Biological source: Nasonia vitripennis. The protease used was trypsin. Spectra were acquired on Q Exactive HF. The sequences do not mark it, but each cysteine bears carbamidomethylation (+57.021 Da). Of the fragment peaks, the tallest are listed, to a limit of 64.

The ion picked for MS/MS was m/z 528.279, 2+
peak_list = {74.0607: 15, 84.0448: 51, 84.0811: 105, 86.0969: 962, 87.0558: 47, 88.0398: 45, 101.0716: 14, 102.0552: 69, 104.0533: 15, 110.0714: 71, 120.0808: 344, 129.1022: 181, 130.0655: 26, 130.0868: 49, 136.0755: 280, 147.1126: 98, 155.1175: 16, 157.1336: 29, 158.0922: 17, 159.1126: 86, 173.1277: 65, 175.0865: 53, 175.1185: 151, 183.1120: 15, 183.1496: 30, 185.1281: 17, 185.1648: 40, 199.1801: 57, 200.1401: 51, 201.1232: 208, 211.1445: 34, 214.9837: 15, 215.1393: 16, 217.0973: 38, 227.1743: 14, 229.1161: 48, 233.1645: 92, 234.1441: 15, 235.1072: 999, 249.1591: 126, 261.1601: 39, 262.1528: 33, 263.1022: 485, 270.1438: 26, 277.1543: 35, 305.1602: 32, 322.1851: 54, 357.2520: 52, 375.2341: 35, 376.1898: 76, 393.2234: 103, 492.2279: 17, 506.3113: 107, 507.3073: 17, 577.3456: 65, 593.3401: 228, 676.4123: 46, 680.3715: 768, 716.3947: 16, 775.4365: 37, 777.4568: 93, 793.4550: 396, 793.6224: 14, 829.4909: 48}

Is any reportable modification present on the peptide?
No reportable modification.

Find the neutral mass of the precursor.
Result 1054.543 Da; calc: (m/z − 1.00728) × 2.

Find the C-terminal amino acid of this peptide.
R, arginine.

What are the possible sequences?
DFLSSLAFR, 0.99

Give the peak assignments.
86.0969 Imm-L/I, 88.0398 a1, 120.0808 Imm-F, 157.1336 internal LA-28, 158.0922 y1-17, 173.1277 internal LS-28, 175.1185 y1, 183.1120 internal LS-18, 185.1281 internal LA, 201.1232 internal LS, 233.1645 internal FL-28, 235.1072 a2, 261.1601 internal FL, 263.1022 b2, 305.1602 y2-17, 322.1851 y2, 376.1898 b3, 393.2234 y3, 506.3113 y4, 593.3401 y5, 680.3715 y6, 793.4550 y7